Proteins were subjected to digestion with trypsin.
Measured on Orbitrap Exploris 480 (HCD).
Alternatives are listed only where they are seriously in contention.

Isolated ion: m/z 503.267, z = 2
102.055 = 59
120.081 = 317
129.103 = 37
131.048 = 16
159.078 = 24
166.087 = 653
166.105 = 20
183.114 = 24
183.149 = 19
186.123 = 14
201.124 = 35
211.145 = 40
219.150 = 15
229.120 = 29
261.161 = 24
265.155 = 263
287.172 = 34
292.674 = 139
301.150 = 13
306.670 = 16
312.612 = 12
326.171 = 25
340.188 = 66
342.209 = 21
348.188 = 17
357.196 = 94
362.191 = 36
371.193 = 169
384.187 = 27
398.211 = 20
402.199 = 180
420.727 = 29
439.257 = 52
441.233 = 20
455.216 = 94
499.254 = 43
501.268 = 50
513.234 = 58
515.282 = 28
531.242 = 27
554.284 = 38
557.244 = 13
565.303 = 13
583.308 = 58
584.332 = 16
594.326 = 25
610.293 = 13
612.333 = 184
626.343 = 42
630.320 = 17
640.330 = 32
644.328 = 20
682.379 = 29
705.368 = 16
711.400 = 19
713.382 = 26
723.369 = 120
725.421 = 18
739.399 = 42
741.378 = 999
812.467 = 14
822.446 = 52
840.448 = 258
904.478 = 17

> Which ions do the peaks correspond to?
166.087 is y1; 265.155 is y2; 904.478 is y8; 159.078 is b2; 287.172 is b3; 402.199 is b4; 499.254 is b5; 612.333 is b6; 306.670 is b6++; 741.378 is b7; 371.193 is b7++; 840.448 is b8; 420.727 is b8++; 384.187 is b4-H2O; 594.326 is b6-H2O; 723.369 is b7-H2O; 362.191 is b7-H2O++; 713.382 is a7; 183.149 is PL-CO internal; 186.123 is GK internal; 201.124 is EV-CO internal; 211.145 is PL internal; 229.120 is EV internal; 301.150 is GKD internal; 326.171 is DPL internal; 340.188 is PLE internal; 439.257 is PLEV internal; 455.216 is DPLE internal; 102.055 is imm(E); 120.081 is imm(F)

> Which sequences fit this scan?
TGKDPLEVF
Certainty: firm
Close rivals: none in contention

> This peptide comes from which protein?
Small ribosomal subunit protein uS7 (rpsG, A0A1M6LYQ8, Desulfofundulus thermosubterraneus), residues 54 to 62.